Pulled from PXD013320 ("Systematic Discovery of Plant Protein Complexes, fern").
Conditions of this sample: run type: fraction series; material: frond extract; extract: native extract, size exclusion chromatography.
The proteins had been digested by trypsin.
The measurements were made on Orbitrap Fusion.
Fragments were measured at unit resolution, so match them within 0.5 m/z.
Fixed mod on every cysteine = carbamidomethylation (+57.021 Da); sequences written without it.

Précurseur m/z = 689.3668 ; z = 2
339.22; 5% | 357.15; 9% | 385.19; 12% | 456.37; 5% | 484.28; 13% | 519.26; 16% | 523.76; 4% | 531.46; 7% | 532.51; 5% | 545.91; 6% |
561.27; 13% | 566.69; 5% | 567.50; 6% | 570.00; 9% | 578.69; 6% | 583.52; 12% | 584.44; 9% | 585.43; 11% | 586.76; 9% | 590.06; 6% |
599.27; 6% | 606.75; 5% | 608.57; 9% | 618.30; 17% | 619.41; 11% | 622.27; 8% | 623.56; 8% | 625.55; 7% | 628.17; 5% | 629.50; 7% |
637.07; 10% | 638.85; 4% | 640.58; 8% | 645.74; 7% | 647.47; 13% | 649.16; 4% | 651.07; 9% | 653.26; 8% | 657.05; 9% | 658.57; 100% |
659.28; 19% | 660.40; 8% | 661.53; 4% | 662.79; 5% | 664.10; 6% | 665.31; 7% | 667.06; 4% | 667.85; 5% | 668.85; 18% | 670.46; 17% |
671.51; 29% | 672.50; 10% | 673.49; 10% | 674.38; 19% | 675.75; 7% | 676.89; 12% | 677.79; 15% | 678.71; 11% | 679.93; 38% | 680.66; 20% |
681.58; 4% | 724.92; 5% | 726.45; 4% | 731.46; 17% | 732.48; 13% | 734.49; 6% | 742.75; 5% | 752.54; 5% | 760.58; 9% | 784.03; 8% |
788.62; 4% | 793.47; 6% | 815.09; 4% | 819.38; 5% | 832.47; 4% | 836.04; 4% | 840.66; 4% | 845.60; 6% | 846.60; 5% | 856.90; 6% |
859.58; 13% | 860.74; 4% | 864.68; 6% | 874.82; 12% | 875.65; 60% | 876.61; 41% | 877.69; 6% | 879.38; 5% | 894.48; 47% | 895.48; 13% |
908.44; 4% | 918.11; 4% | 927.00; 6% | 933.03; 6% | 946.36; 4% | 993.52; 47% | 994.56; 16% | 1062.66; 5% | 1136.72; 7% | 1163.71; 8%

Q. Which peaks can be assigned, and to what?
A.
357.15 → a4 or y7-H2O 2+
385.19 → b4
456.37 → a5
484.28 → b5
519.26 → y5
618.30 → y6
647.47 → b6
679.93 → precursor-H2O 2+
731.46 → y7
760.58 → b7
859.58 → b8
860.74 → b8 M+1
894.48 → y8
895.48 → y8 M+1
993.52 → y9
994.56 → y9 M+1
1163.71 → y11

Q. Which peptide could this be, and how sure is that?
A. VDGIVYLVDAADK, probability 0.99

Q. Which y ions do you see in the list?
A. y5, y6, y7, y8, y9 and y11.